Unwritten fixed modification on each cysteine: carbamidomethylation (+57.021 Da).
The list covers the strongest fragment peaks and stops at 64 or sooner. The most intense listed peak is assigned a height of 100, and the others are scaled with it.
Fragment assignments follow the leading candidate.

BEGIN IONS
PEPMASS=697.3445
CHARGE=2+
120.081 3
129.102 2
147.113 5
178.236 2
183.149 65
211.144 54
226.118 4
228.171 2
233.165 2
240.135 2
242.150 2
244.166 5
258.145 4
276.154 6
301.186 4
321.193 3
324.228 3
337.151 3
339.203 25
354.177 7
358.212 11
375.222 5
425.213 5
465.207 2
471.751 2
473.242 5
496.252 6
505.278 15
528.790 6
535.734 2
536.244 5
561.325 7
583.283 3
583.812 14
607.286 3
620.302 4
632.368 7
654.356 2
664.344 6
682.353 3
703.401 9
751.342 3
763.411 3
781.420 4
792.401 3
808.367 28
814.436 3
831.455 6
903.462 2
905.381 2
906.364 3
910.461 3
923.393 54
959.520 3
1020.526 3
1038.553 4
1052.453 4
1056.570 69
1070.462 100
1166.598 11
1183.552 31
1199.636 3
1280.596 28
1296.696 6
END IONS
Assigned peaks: 147.113 is y1, 244.166 is y2, 301.186 is y3, 358.212 is y4, 505.278 is y5, 620.302 is y6, 751.342 is y7, 808.367 is y8, 923.393 is y9, 1070.462 is y10, 535.734 is y10++, 1183.552 is y11, 1280.596 is y12, 211.144 is b2, 324.228 is b3, 129.102 is y1-H2O, 905.381 is y9-H2O, 906.364 is y9-NH3, 1052.453 is y10-H2O, 183.149 is a2, 473.242 is internal PIFN[Deamidated], 120.081 is F immonium
Top candidate: IPIFN[Deamidated]GMDFGGPK
Confidence in the match: 99%
Chemical formula: C65H96N14O18S; Calculated mass: 1392.6748 Da; Mass error: -0.2 ppm; Bond coverage: 12 of 12; Source protein: RNA helicase (LOC113496527, A0A7E5VTW0); Residues: 26-38

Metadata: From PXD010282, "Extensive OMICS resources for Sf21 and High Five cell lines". The study's record names Spodoptera frugiperda and Trichoplusia ni. Sample conditions: strain: High Five; material: cells; extract: tryptic peptides, high pH reversed-phase prefractionated; method: MaxQuant Andromeda peak list, HCD FTMS. The digest was prepared with trypsin. Fragment peaks have been charge-reduced to 1+ wherever their charge could be determined.